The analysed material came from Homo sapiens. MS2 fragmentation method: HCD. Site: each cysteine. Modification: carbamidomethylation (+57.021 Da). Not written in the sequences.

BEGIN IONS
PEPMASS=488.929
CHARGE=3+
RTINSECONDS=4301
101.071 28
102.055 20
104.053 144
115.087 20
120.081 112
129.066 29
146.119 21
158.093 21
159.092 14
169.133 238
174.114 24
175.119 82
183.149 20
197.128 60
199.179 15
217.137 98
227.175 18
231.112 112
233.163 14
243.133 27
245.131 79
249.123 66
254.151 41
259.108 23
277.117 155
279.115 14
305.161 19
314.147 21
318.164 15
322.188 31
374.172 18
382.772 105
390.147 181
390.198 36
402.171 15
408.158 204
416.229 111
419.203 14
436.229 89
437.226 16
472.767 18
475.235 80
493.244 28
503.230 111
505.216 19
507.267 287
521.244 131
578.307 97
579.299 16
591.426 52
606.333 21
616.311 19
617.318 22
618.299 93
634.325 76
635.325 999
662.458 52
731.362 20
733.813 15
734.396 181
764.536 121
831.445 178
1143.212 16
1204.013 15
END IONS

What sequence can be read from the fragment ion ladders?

Neutral mass 1463.765 Da (precursor m/z 488.929, 3+).

y ladder, starting at 19.018 for water plus a proton, read from the C-terminus:
y1 175.119: +156.101 = R
y2 322.188: +147.069 = F
y3 436.229: +114.041 = N
y4 507.267: +71.038 = A
y5 578.307: +71.040 = A
y6 635.325: +57.018 = G
y7 734.396: +99.071 = V
y8 831.445: +97.049 = P
Remaining mass between the last y ion and MH+: 633.33 = residues not identified by this step

b ions read from the N-terminal end; the starting point is a proton (1.007):
b2 277.117: +276.110 = possibly E + F (order not shown)
b3 408.158: +131.041 = M
b4 521.244: +113.086 = L/I
b5 634.325: +113.081 = L/I

That gives (276.110 Da)MLLPVGAANFR; these steps do not settle the rest. Read L as L or I.

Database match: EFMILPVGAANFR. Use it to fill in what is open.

EF weighs 276.111, for the gap of 276.110.
Its calculated mass is 1463.760 Da, and the precursor gives 1463.765.

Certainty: 0.99
Peak annotations:
  101.071 internal-GA-CO
  102.055 a1+
  104.053 M immonium
  120.081 F immonium
  129.066 internal-GA
  158.093 y1-NH3+
  169.133 internal-PV-CO
  175.119 y1+
  197.128 internal-PV
  199.179 internal-IL-CO
  217.137 internal-MI-CO
  227.175 internal-IL
  245.131 internal-MI
  249.123 a2+
  254.151 internal-PVG
  259.108 b2-H2O+
  277.117 b2+
  279.115 internal-FM
  305.161 y2-NH3+
  314.147 internal-GAAN
  318.164 y6++
  322.188 y2+
  390.147 b3-H2O+
  408.158 b3+
  416.229 y8++
  419.203 y3-NH3+
  436.229 y3+
  472.767 y9++
  493.244 a4+
  503.230 b4-H2O+
  507.267 y4+
  521.244 b4+
  578.307 y5+
  606.333 a5+
  616.311 b5-H2O+
  618.299 y6-NH3+
  634.325 b5+
  635.325 y6+
  734.396 y7+
  831.445 y8+